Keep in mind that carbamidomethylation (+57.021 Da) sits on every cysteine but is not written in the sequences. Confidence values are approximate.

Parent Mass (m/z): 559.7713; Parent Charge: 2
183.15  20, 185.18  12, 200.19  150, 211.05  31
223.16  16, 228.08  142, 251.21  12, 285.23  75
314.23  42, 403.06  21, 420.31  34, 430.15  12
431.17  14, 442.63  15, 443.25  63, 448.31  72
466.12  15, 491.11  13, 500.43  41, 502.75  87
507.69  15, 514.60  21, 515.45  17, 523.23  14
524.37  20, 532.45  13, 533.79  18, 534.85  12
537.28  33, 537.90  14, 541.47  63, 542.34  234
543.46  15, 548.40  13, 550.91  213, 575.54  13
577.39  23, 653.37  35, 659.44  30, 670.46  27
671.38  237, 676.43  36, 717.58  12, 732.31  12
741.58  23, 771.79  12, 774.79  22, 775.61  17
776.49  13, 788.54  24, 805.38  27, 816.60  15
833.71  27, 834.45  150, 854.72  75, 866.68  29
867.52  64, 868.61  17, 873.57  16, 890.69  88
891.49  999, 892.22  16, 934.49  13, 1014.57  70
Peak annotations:
200.19  a2+
211.05  b2-NH3+
228.08  b2+
285.23  b3+
314.23  y2+
420.31  a4+
443.25  y3+
448.31  b4+
502.75  y8++
542.34  y4+
543.46  y4+ isotope
550.91  p-H2O++
577.39  b5+
653.37  y5-H2O+
659.44  b6-NH3+
671.38  y5+
676.43  b6+
788.54  b7-NH3+
805.38  b7+
834.45  y6+
891.49  y7+
First choice: NLGYEVEER[Label:13C(6)15N(4)] (99%)
Mods: a heavy SILAC label on R9
Molecular formula: C41[13C]6H73N9[15N]4O18
Calculated monoisotopic mass: 1117.5279 Da
Precursor mass error: +0.1 ppm
Intensity explained: 73%
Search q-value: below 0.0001
Protein: Probable branched-chain-amino-acid aminotransferase (ilvE, P63512)
Residues: 270-278
Observed mass: 1117.528 Da
Order not shown by the fragments: E8-R9

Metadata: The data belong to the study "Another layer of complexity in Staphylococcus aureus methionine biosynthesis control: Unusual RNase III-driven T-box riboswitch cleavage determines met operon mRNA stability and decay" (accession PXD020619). The origin of the sample is Staphylococcus aureus subsp. aureus str. Newman. The protein sample was treated with trypsin for digestion. The peptide ions were fragmented by CID. Fragment masses are of low resolution, good to about 0.5 m/z.